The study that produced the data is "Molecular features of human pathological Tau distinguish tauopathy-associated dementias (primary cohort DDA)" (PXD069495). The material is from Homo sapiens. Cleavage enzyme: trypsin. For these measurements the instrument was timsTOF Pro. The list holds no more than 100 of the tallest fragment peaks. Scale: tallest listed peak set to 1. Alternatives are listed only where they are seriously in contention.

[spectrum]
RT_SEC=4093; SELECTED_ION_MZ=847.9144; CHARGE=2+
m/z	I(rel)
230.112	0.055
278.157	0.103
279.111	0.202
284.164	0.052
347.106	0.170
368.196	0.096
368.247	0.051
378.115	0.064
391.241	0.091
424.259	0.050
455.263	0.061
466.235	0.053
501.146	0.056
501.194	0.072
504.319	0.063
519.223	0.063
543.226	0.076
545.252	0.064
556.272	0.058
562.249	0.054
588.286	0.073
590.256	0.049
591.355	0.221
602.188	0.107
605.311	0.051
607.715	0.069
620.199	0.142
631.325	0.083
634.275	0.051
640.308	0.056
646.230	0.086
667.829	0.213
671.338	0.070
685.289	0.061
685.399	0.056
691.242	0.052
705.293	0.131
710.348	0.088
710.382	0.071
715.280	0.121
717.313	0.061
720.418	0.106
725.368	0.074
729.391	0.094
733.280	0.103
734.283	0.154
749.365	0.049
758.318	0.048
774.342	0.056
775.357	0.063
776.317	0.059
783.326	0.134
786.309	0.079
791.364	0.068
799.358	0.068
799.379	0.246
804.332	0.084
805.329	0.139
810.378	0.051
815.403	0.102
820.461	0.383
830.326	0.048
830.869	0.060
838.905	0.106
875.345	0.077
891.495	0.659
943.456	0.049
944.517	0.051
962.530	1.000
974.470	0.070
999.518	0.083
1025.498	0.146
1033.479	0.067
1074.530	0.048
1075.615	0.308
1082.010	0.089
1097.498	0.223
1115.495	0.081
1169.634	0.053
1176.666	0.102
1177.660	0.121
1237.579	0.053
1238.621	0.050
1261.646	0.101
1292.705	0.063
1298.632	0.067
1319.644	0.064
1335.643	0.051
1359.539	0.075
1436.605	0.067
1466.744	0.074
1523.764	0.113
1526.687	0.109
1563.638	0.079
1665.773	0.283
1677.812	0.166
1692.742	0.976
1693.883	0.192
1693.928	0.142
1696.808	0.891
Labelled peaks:
278.157  y2 +MK
391.241  y3 +L
504.319  y4 +L
591.355  y5 +S
820.461  y7 +TQ
891.495  y8 +A
962.530  y9 +A
1075.615  y10 +L
1176.666  y11 +T
347.106  b3 +GDC(pam)
620.199  b6 +GDT
733.280  b7 +L
804.332  b8 +A
875.345  b9 +A
944.517  y9-18
810.378  y15-18^2
501.146  b5-18
602.188  b6-18
715.280  b7-18
786.309  b8-18
838.905  prec-18^2
1177.660  y11 13C
Matches:
1) GDC(pam)GDTLAATQSLLMK: 99%
Elemental formula: C69H119N19O26S2
Precursor error: +7.5 ppm
Share of listed intensity explained: 33%
Neutral mass: 1693.814 Da